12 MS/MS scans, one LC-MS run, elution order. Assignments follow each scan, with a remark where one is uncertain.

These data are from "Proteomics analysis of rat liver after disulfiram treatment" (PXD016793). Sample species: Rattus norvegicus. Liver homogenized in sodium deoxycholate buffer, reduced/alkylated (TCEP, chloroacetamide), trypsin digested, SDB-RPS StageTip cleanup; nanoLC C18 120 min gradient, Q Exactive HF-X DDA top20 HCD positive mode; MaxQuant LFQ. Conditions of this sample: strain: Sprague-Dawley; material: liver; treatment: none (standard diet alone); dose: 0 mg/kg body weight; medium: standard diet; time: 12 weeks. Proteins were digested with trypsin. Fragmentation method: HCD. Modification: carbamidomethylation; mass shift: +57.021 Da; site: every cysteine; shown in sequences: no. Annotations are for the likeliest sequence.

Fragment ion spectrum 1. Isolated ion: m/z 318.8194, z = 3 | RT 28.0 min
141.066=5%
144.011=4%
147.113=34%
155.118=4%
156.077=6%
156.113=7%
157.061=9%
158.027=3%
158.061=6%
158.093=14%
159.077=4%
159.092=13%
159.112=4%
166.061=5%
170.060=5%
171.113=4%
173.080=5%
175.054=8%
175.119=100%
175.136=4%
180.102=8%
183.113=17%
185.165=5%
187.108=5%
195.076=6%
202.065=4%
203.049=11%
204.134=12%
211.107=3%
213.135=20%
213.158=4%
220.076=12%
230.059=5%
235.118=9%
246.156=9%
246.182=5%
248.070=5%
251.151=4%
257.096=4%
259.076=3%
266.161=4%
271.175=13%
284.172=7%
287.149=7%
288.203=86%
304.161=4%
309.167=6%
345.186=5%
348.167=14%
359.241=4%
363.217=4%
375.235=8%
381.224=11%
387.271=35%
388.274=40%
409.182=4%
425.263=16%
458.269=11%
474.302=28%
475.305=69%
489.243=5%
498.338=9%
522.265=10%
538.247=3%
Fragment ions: y_1+ +K 147.113; y_2+ +H 284.172; y_3+ +P 381.224; y_2-H2O+ 266.161; y_3-H2O+ 363.217; a_2+ 158.093; Imm-W 159.092
Candidates:
1) ANWSDPHK	moderate

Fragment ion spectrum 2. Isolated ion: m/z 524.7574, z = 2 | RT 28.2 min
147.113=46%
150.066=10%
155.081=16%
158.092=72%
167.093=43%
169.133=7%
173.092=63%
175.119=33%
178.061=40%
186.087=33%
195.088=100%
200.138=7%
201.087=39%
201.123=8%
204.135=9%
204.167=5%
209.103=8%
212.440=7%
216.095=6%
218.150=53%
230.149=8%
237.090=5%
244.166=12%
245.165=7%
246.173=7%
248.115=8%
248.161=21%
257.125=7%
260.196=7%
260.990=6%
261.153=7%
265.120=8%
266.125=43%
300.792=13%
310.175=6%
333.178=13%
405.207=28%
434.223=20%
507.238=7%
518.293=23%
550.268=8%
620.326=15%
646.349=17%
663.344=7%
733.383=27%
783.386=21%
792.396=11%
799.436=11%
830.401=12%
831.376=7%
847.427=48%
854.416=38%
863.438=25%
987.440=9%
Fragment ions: y_1+ +K 147.113; y_2+ +A 218.150; y_3+ +D 333.178; y_4+ +T 434.223; y_6+ +SV 620.326; y_7+ +Y 783.386; y_8+ +A 854.416; b_2+ +GH 195.088; b_3+ +A 266.125; b_8+ 831.376; y_2-H2O+ 200.138; y_2-NH3+ 201.123; b_3-H2O+ 248.115; a_2+ 167.093
Candidates:
1) GHAYSVTDAK	very high
Calculated mass: 1047.4985 Da; Precursor mass error: +1.6 ppm; Protein: Calpain-1 catalytic subunit (Capn1, P97571); Position in protein: 271-280; Order taken from the database: G1-H2, S5-V6

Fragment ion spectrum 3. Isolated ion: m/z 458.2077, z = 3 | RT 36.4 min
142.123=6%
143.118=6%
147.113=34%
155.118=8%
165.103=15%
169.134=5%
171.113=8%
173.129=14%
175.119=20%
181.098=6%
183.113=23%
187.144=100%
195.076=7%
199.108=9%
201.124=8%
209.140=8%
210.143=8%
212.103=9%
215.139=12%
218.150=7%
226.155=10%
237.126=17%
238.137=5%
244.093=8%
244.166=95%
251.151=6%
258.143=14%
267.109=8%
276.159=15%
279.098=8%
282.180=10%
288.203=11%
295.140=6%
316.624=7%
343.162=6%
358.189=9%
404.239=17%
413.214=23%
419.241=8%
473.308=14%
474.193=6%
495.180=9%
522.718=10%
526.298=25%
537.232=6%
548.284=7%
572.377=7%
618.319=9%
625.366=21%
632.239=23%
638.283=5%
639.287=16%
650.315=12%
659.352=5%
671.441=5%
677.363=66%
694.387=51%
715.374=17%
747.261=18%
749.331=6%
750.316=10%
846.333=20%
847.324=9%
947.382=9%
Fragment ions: y_1+ +R 175.119; y_3+ +CC 495.180; y_4+ +H 632.239; y_4++ 316.624; y_5+ +D 747.261; y_6+ +V 846.333; y_7+ +T 947.382; y_7++ 474.193; y_8++ +P 522.718; b_2+ +TI 215.139; a_2+ 187.144
Candidates:
1) TINPTVDHCCR	very high
Calculated mass: 1371.6024 Da; Precursor mass error: -0.8 ppm; Protein: Afamin (Afm, P36953); Position in protein: 490-500; Order taken from the database: T1-I2

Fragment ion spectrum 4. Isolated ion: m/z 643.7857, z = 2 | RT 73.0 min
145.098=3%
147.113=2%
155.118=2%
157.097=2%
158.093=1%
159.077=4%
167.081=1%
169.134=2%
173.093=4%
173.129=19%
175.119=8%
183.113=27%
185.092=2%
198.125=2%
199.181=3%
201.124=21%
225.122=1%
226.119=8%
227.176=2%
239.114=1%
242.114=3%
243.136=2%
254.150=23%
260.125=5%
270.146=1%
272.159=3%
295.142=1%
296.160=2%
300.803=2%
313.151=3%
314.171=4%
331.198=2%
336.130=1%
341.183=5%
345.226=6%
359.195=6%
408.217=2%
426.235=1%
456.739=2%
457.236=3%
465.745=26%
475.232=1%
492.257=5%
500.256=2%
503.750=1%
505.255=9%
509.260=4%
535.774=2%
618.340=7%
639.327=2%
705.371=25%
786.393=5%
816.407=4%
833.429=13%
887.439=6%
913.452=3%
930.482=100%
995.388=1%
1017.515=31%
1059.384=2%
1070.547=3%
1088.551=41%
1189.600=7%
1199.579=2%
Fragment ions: y_1+ +R 175.119; y_4+ +PGY 492.257; y_5+ +F 639.327; y_6+ +F 786.393; y_7+ +T 887.439; y_1-NH3+ 158.093; y_4-NH3+ 475.232; y_8-H2O++ 503.750; b_3-CH4SO+ 336.130
Candidates:
1) M(+15.99)DHTFFPGYR	high
Calculated mass: 1285.5550 Da; Precursor mass error: +1.4 ppm; Protein: Xanthine dehydrogenase/oxidase (Xdh, P22985); Position in protein: 384-393; Order taken from the database: M1-H3, P7-Y9

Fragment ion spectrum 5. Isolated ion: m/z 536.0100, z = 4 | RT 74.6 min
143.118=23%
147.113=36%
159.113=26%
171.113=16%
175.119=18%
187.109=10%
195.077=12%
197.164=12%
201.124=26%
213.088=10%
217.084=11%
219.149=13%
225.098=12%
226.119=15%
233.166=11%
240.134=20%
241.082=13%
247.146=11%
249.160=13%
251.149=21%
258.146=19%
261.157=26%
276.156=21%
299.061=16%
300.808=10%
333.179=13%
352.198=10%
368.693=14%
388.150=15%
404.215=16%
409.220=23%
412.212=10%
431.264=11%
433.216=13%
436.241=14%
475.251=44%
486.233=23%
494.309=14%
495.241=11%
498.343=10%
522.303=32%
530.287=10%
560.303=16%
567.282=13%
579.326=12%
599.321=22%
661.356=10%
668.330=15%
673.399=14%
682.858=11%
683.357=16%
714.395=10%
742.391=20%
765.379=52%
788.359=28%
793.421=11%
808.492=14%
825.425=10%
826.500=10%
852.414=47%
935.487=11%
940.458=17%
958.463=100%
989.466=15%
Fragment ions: y_1+ +K 147.113; y_2+ +E 276.156; y_3+ +G 333.179; y_4+ +A 404.215; y_5+ +A 475.251; y_7+ +SV 661.356; b_2+ +EK 258.146; y_10-H2O+ 958.463; b_2-H2O+ 240.134
Candidates:
1) EKYPYHSFIGEESVAAGEK	high
Calculated mass: 2140.0113 Da; Precursor mass error: -0.2 ppm; Order taken from the database: E1-K2, Y3-E12, S13-V14
Probably co-isolated: QEFVIHSPTMTSTK, charge 3, m/z 535.94; its peaks: y_4+ 436.241; y_5+ 567.282; y_6+ 668.330; y_7+ 765.379; y_8+ 852.414

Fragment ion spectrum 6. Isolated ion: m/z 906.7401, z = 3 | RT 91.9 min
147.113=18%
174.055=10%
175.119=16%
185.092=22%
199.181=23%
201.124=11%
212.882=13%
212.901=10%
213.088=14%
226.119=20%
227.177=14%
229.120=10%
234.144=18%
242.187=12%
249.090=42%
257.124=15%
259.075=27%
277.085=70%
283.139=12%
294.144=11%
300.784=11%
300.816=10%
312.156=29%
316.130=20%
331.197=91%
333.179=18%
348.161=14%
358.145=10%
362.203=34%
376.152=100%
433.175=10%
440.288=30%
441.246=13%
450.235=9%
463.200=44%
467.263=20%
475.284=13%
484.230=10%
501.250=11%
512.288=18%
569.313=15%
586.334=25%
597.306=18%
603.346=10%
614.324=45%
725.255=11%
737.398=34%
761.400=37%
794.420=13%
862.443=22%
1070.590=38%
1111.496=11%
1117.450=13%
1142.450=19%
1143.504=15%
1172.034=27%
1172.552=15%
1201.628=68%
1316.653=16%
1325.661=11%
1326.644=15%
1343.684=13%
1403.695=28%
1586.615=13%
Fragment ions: y_1+ +K 147.113; y_2+ +S 234.144; y_4+ +GA 362.203; y_5+ +L 475.284; y_6+ +Q 603.346; y_8+ +MQ 862.443; y_11+ +PEL 1201.628; y_12+ +D 1316.653; y_13+ +S 1403.695; y_22++ 1172.034; b_2+ +M(+15.99)E 277.085; b_3+ +V 376.152; b_4+ +G 433.175; b_2-CH4SO+ 213.088; b_2-H2O+ 259.075; b_3-CH4SO+ 312.156; b_3-H2O+ 358.145; a_2+ 249.090; a_3+ 348.161; int(LMQQ) 501.250
Candidates:
1) M(+15.99)EVGPTM(+15.99)VGDEHSDPELMQQLGASK	very high
Calculated mass: 2717.1983 Da; Precursor mass error: +0.1 ppm; Protein: GTP cyclohydrolase 1 feedback regulatory protein (Gchfr, P70552); Position in protein: 12-36; Order taken from the database: M1-E2, P5-H12, P15-L17, M18-Q19, G22-A23

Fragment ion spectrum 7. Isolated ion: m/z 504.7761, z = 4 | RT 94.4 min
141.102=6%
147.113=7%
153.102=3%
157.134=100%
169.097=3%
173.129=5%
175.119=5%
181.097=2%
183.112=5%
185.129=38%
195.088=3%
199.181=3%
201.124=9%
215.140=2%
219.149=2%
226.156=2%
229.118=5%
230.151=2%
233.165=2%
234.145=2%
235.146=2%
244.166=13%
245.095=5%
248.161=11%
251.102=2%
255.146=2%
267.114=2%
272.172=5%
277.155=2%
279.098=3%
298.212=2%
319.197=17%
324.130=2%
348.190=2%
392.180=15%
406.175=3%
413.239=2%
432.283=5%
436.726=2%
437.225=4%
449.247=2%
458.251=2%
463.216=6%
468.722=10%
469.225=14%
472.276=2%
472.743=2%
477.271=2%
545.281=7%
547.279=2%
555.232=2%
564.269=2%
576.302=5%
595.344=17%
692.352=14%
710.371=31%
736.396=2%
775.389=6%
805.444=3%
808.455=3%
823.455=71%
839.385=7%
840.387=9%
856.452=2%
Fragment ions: y_1+ +K 147.113; y_2+ +P 244.166; y_4+ +LD 472.276; b_2+ +GH 195.088; b_3+ +E 324.130; b_7+ 736.396; y_2-H2O+ 226.156
Candidates:
1) GHEVTVLKPSAYYVLDPK	high
Calculated mass: 2015.0728 Da; Precursor mass error: +1.2 ppm; Order taken from the database: G1-H2, V4-L7, K8-V14, L15-D16
Probably co-isolated: APM(+15.99)FSWPR, charge 2, m/z 504.24; its peaks: b_2+ 169.097; y_1+ 175.119; y_2+ 272.172; y_3+ 458.251; y_4+ 545.281; y_5+ 692.352; y_6+ 839.385

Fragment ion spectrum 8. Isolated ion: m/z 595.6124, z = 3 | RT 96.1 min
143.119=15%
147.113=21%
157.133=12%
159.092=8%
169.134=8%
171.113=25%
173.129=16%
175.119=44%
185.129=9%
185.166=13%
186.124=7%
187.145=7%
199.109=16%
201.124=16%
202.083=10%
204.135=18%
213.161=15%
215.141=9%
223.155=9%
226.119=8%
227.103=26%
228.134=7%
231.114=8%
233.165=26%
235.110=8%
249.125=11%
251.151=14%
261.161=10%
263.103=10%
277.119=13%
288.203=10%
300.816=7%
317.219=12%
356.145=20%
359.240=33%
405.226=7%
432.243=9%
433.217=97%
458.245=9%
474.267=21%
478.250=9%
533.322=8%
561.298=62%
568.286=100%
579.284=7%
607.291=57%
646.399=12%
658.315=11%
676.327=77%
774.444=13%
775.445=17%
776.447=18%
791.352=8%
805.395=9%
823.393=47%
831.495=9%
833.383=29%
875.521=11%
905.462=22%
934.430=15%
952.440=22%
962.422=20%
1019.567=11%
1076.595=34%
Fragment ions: y_1+ +R 175.119; y_2+ +L 288.203; y_3+ +A 359.240; y_4+ +D 474.267; y_5+ +S 561.298; y_6+ +D 676.327; y_7+ +F 823.393; y_8+ +E 952.440; b_4+ 478.250; b_5+ +E 607.291; b_7+ +PE 833.383; b_8+ +E 962.422; y_6-H2O+ 658.315; y_7-H2O+ 805.395; y_8-H2O+ 934.430; b_4-NH3++ 231.114; int(EPE) 356.145
Candidates:
1) KFAMEPEEFDSDALR	very high
Calculated mass: 1783.8087 Da; Precursor mass error: +3.7 ppm; Protein: Protein disulfide-isomerase A4 (Pdia4, A6K0C9); Position in protein: 483-497; Order taken from the database: K1-M4, P6-E7

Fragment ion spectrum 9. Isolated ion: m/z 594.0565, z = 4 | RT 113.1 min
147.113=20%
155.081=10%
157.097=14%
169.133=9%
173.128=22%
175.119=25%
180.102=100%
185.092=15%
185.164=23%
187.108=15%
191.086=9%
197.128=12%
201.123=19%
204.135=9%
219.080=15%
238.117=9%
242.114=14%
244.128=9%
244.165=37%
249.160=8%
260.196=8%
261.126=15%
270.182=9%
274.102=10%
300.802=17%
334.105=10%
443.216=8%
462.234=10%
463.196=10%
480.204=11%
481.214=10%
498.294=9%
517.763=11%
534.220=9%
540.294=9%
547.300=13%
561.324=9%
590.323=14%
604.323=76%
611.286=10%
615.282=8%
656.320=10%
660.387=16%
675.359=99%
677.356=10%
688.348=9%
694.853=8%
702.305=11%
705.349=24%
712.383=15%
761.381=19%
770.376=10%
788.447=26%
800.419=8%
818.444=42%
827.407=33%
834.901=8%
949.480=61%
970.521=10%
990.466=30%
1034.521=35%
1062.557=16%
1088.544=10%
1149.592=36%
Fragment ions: y_1+ +K 147.113; y_2+ +G 204.135; y_5+ +HAQ 540.294; y_7+ +M(+15.99)L 800.419; y_9+ +PH 1034.521; y_9++ 517.763; y_13++ 694.853; b_2+ +VG 157.097; b_3+ +I 270.182; b_5+ +LD 498.294; b_7+ +VD 712.383; y_2-NH3+ 187.108; y_9-CH4SO+ 970.521
Candidates:
1) VGILDVDLCGPSIPHM(+15.99)LHAQGK	high
Calculated mass: 2372.1981 Da; Precursor mass error: -0.5 ppm; Order taken from the database: V1-G2, L4-D5, V6-D7, L8-C9, G10-I13, P14-H15, M16-L17, H18-Q20

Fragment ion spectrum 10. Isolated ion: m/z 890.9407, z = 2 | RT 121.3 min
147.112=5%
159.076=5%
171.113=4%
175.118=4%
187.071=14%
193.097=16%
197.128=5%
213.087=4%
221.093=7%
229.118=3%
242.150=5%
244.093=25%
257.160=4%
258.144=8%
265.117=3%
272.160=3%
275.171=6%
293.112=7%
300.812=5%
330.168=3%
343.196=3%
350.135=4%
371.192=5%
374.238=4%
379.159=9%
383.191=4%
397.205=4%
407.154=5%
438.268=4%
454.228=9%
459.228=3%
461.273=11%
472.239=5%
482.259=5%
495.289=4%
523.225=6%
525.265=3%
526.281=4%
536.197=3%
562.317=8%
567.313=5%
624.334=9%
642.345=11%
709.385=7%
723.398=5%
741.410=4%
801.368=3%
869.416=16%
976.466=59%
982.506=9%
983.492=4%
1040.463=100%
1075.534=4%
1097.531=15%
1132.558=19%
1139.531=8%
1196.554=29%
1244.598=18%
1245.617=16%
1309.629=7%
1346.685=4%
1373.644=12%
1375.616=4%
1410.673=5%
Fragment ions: y_1+ +R 175.118; y_5+ 523.225; y_9+ 1040.463; y_10+ +V 1139.531; y_11+ +G 1196.554; y_12+ +L 1309.629; y_13+ +T 1410.673; b_3+ +AAV 242.150; b_4+ +E 371.192; b_5+ +T 472.239; b_7+ +LG 642.345; b_8+ +V 741.410; y_5-CH4SO+ 459.228; y_9-CH4SO+ 976.466; y_10-CH4SO+ 1075.534; y_11-CH4SO+ 1132.558; y_13-CH4SO+ 1346.685; b_5-H2O+ 454.228; b_6-H2O+ 567.313; b_7-H2O+ 624.334; b_8-H2O+ 723.398; a_4+ 343.196; int(TLG) 272.160; int(VET) 330.168
Candidates:
1) AAVETLGVPCFLGGM(+15.99)SR	very high
Calculated mass: 1779.8648 Da; Precursor mass error: +1.2 ppm; Protein: 2-hydroxyacyl-CoA lyase 2 (Ilvbl, A6K931); Position in protein: 346-362; Order taken from the database: A1-V3, P9-L12, G13-S16
Probably co-isolated: DAGYEFDICFTSVQK, charge 2, m/z 890.40; its peaks: y_1+ 147.112; b_2+ 187.071; b_3+ 244.093; y_2+ 275.171; y_3+ 374.238; b_4+ 407.154; y_4+ 461.273; b_5+ 536.197; y_5+ 562.317; y_6+ 709.385; y_7+ 869.416; y_8+ 982.506; y_9+ 1097.531; y_10+ 1244.598; y_11+ 1373.644

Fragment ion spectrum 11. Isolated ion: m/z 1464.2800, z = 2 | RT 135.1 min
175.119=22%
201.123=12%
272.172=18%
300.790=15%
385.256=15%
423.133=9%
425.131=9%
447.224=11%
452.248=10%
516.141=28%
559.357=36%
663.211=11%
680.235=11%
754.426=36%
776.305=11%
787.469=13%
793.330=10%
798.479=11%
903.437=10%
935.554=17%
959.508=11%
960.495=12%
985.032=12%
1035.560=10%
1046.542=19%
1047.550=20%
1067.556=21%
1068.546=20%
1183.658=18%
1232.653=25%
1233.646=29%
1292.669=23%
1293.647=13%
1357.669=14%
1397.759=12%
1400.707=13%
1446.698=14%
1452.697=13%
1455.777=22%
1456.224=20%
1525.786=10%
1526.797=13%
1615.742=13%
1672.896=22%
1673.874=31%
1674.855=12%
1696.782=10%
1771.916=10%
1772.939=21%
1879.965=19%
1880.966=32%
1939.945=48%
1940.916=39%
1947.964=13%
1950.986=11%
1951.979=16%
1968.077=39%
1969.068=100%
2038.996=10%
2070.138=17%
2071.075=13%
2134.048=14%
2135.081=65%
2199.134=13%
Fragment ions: y_1+ +R 175.119; y_2+ +P 272.172; y_3+ +L 385.256; y_7+ 798.479; y_8+ +H 935.554; y_10+ +TF 1183.658; y_13+ +ENV 1525.786; y_14+ +F 1672.896; y_15+ +V 1771.916; y_17+ +PV 1968.077; b_2+ +SL 201.123; b_9+ 960.495; precursor-NH3++ 1455.777; y_13+ M+1 1526.797
Candidates:
1) SLSLSLEETPVVFENVTFHQATILPR	high
Calculated mass: 2926.5440 Da; Precursor mass error: +0.5 ppm; Protein: Fatty acid synthase (Fasn, P12785); Position in protein: 902-927; Order taken from the database: S1-L2, S3-T9, P10-V11, E14-V16, T17-F18, Q20-I23

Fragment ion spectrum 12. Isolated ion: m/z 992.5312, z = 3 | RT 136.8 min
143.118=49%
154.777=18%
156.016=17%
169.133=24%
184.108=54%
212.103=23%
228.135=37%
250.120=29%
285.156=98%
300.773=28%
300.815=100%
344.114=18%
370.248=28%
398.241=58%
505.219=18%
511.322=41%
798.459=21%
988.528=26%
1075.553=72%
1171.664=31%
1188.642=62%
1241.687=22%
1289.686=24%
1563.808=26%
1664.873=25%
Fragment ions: y_4+ 505.219; y_8+ 988.528; y_9+ +S 1075.553; y_10+ +I 1188.642; y_13+ +EFV 1563.808; y_14+ +T 1664.873; b_2+ +NP 212.103; a_2+ 184.108
Candidates:
1) NPPVNSLSLEFLTEFVISLEKLENDK	high
Calculated mass: 2974.5539 Da; Precursor mass error: +6.0 ppm; Protein: Enoyl-CoA delta isomerase 1, mitochondrial (Eci1, P23965); Position in protein: 51-76; Order taken from the database: N1-P2, P3-L12, E14-V16, L19-L22, E23-K26